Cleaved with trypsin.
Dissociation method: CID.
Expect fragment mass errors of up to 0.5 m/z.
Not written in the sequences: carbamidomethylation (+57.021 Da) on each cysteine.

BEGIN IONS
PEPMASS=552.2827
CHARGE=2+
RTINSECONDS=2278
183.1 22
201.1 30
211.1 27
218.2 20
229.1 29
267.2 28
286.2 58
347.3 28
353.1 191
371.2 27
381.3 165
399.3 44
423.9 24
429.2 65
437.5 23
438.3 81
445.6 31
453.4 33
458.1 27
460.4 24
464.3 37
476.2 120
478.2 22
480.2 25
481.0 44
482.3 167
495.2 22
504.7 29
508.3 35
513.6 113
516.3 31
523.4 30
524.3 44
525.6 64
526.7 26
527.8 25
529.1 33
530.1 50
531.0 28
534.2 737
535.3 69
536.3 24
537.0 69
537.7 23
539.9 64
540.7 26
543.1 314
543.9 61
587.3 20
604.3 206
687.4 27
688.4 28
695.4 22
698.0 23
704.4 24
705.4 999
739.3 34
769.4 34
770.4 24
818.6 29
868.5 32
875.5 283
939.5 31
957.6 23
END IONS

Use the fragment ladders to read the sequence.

The 2+ precursor at m/z 552.2827 corresponds to a neutral mass of 1102.551 Da.

Here is the y series, read from the C-terminus and starting from water plus a proton (19.018):
y2 218.2: +199.2 = tentatively A + K/Q, order unknown
y3 347.3: +129.1 = E
y4 476.2: +128.9 = E
y5 604.3: +128.1 = K/Q
y6 705.4: +101.1 = T
y8 875.5: +170.1 = tentatively A + V, or G + L/I, order unknown
The last y ion falls 228.1 short of MH+, which corresponds to tentatively D + L/I, or E + V, or M + P, or N + N, order unknown

The b ions, taken from the N-terminus, build up from a proton (1.007):
b2 229.1: +228.1 = tentatively D + L/I, or E + V, or M + P, or N + N, order unknown
b3 286.2: +57.1 = G
b4 399.3: +113.1 = L/I

What the steps support is [228.1 Da]GLT(K/Q)EE[199.2 Da]; they leave the rest open. Each L may be isoleucine.

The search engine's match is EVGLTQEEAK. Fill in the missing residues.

228.1 Da is EV, whose residues add up to 228.111.
199.2 Da is AK, whose residues add up to 199.132.
The whole peptide comes to 1102.551 Da, against 1102.551 measured.

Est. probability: 99%
Peak annotations: 211.1 -> b2-H2O, 218.2 -> y2, 229.1 -> b2, 286.2 -> b3, 347.3 -> y3, 353.1 -> y6 2+, 371.2 -> a4, 381.3 -> b4-H2O, 399.3 -> b4, 438.3 -> y8 2+, 476.2 -> y4, 482.3 -> b5-H2O, 543.1 -> parent-H2O 2+, 587.3 -> y5-NH3, 604.3 -> y5, 687.4 -> y6-H2O, 688.4 -> y6-NH3, 705.4 -> y6, 739.3 -> b7-H2O, 868.5 -> b8-H2O, 875.5 -> y8, 939.5 -> b9-H2O